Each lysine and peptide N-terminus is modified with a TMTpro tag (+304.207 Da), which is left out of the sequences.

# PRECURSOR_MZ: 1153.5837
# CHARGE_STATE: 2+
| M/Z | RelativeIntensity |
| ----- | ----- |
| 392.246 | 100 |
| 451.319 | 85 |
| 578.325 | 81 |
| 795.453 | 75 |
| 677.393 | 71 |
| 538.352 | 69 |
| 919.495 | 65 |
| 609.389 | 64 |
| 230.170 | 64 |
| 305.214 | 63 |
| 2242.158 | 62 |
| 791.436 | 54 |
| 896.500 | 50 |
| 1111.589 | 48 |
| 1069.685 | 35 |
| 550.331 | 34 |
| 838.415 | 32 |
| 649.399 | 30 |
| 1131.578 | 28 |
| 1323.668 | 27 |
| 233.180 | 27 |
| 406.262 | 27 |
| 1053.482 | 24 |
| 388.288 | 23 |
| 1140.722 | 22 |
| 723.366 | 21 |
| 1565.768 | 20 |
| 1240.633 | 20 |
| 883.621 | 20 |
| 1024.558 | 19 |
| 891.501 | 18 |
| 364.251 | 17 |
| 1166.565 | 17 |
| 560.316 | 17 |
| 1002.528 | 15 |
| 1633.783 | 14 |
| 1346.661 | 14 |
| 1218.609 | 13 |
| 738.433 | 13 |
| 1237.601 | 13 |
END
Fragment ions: 305.214 cleaved tag, 364.251 a1, 392.246 b1, 451.319 y1, 538.352 y2, 550.331 a2, 560.316 b2-H2O, 578.325 b2, 609.389 y3, 649.399 a3, 677.393 b3, 738.433 y4, 791.436 b4, 795.453 y5, 891.501 a5, 896.500 y6, 919.495 b5, 1002.528 b6-CH4SO, 1024.558 y7, 1111.589 y8, 1131.578 b7-CH4SO, 1218.609 b8-CH4SO, 1240.633 y9, 1323.668 y10-CH4SO, 1346.661 b9-CH4SO, 1565.768 y12-CH4SO, 1633.783 b12-CH4SO
Ranking:
1. SWVNQM[Oxidation]ESQTGEASK (confidence 99%)
Mods: oxidation on M6
Explained intensity: 74%
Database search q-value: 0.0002
From protein: Ras GTPase-activating-like protein IQGAP1 (Iqgap1, Q9JKF1)
Position in protein: 1097-1111
Protein's organism: Mus musculus

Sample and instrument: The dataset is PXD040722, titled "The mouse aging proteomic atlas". The analysed material came from Mus musculus. Sample conditions: strain: C57BL/6J; genotype: wild type; mixed in run: ages 6, 15, 24 and 30 months. Cleaved with trypsin. The spectra were recorded on Orbitrap Fusion Lumos.